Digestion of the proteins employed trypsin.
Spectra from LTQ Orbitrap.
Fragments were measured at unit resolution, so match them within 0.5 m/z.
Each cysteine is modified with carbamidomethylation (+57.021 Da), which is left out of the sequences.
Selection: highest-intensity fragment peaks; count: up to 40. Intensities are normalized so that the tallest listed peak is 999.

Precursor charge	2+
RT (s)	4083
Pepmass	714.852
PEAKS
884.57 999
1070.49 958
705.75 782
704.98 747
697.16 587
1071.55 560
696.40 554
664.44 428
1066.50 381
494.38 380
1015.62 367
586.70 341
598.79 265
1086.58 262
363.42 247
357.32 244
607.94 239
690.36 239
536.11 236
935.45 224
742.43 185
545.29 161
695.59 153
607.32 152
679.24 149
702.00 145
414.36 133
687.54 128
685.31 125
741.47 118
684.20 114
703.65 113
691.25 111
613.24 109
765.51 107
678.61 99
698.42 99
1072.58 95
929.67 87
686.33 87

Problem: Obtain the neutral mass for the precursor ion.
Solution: Computed: 1427.689 Da. Method: (m/z − 1.00728) × 2.

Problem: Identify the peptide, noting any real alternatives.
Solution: ITQAMYGGLMSTR (very strong)

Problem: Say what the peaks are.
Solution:
363.42 y3
414.36 b4
494.38 y4
545.29 b5
607.32 y5
607.94 y11^2
664.44 y6
690.36 b6-H2O
691.25 b6-H2O 13C
705.75 precursor-H2O^2
765.51 b7
884.57 y8
935.45 b9
1015.62 y9
1066.50 b10
1086.58 y10

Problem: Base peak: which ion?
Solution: Peak m/z 884.57 -> y8: the last 8 residues (YGGLMSTR), charge 1+.

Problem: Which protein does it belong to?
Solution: 4-hydroxy-4-methyl-2-oxoglutarate aldolase (YER010C, P40011), residues 94 to 106.

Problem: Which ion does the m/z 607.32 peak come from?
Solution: Peak at m/z 607.32, assigned y5: the last 5 residues (LMSTR), charge 1+.